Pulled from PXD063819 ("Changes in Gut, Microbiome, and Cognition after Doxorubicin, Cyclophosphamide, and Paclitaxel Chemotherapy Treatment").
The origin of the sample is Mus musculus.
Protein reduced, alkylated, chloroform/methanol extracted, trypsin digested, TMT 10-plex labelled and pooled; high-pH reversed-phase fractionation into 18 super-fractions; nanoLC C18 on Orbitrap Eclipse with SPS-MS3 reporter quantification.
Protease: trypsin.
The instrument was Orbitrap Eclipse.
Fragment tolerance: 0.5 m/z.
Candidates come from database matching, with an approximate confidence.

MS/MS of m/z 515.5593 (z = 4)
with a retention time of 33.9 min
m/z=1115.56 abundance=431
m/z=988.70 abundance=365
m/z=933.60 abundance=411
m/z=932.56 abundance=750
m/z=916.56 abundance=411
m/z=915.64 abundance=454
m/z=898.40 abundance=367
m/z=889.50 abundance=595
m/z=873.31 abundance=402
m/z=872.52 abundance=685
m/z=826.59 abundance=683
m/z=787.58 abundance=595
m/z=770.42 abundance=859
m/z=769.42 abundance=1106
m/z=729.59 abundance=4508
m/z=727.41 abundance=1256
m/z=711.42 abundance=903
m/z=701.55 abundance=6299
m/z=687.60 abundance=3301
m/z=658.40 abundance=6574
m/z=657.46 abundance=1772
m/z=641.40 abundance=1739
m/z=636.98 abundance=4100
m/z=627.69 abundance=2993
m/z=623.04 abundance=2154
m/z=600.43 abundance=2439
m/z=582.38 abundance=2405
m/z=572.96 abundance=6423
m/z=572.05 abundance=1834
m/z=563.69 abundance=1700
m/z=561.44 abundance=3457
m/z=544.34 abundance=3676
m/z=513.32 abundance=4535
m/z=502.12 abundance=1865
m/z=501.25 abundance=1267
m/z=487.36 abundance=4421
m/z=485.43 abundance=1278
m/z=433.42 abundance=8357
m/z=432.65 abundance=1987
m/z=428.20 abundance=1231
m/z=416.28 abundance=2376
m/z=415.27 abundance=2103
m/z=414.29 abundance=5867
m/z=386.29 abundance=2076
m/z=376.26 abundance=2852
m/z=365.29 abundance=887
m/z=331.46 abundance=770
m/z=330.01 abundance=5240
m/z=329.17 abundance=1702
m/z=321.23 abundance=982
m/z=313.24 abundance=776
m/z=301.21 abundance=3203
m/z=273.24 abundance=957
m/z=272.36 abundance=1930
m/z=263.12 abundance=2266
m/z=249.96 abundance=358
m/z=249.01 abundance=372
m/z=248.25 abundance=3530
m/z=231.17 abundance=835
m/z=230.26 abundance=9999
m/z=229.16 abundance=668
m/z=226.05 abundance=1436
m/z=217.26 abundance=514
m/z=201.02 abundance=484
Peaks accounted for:
376.26,y1+ +K(+229.16)
433.42,y2+ +G
217.26,y2++
561.44,y3+ +Q
658.40,y4+ +P
787.58,y5+ +E
572.96,y6++ +K(+229.16)
487.36,y8+++ +EW
301.21,b1+ +(+229.16)-A
414.29,b2+ +L
513.32,b3+ +V
600.43,b4+ +S
365.29,b5++ +E
915.64,b6+ +W
636.98,b7++ +K(+229.16)
701.55,b8++ +E
416.28,y2-NH3+
544.34,y3-NH3+
641.40,y4-NH3+
769.42,y5-H2O+
582.38,b4-H2O+
711.42,b5-H2O+
386.29,a2+
485.43,a3+
Sequence: (+229.16)-ALVSEWK(+229.16)EPQGK(+229.16) (99%)
Modifications: a TMT 6/10/11-plex tag on the N-terminus, a TMT 6/10/11-plex tag on K7 and a TMT 6/10/11-plex tag on K12
Chemical formula: C86[13C]12H158N19[15N]3O25
Calculated mass: 2058.2082 Da
Precursor mass error: -0.1 ppm
Matched intensity: 54%
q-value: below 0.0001
Protein's organism: Mus musculus
Stretches of unproven order: none